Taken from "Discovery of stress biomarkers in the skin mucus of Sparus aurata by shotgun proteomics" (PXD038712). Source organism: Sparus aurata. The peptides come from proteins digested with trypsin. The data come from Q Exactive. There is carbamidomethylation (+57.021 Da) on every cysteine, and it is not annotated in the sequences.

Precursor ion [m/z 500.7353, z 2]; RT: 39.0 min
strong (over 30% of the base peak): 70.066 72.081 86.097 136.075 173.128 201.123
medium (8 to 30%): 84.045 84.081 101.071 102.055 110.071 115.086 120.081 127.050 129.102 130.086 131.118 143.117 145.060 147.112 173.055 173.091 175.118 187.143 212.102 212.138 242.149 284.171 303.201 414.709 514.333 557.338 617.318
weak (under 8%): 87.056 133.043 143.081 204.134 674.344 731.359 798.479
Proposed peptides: {"GDPNWFHK": "99%"}
Chemical formula: C47H61N13O12
Calculated mass: 999.4563 Da
Intensity explained: 32%
Stretches of unproven order: G1-D2, W5-F6
Fragment ions: 70.066 imm(P); 84.081 imm(K-NH3); 87.056 imm(N); 110.071 imm(H); 120.081 imm(F); 129.102 y1-H2O; 130.086 y1-NH3; 145.060 a2; 147.112 y1; 173.055 b2; 284.171 y2; 414.709 y6++; 617.318 y4; 731.359 y5